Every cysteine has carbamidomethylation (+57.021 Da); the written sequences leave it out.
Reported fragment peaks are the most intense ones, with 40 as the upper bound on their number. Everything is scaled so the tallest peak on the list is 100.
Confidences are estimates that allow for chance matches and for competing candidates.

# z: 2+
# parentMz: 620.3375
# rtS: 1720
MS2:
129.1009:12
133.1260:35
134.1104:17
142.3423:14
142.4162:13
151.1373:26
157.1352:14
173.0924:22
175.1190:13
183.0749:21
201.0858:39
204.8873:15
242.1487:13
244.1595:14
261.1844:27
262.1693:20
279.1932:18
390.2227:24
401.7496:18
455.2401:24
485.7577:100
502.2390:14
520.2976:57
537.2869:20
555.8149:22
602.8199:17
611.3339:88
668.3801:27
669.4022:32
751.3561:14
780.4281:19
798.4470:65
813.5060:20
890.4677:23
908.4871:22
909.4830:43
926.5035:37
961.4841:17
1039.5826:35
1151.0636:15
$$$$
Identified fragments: y1-H2O+ 133.1260; y1-NH3+ 134.1104; y1+ 151.1373; a2+ 173.0924; b2-H2O+ 183.0749; b2+ 201.0858; internal LQ 242.1487; y2-H2O+ 261.1844; y2-NH3+ 262.1693; y2+ 279.1932; y3-H2O+ 390.2227; y7-NH3++ 455.2401; y8++ 520.2976; y4+ 537.2869; y9++ 555.8149; precursor-H2O++ 611.3339; y5+ 669.4022; y6-H2O+ 780.4281; y6+ 798.4470; y7-H2O+ 908.4871; y7-NH3+ 909.4830; y7+ 926.5035; b8+ 961.4841; y8+ 1039.5826
Sequences that fit:
1) EALQEK(+4.03)EEQK(+4.03) (99%)
Mods: a SILAC label on K6 and a SILAC label on K10; Matched intensity: 68%; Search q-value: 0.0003; Observed mass: 1238.660 Da; Order not shown by the fragments: none

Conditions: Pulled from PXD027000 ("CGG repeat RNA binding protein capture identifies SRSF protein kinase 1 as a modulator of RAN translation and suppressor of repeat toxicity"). Biological source: Homo sapiens. Proteins were cut into peptides with trypsin. The fragmentation method was HCD, and the measurements were made on Orbitrap Fusion.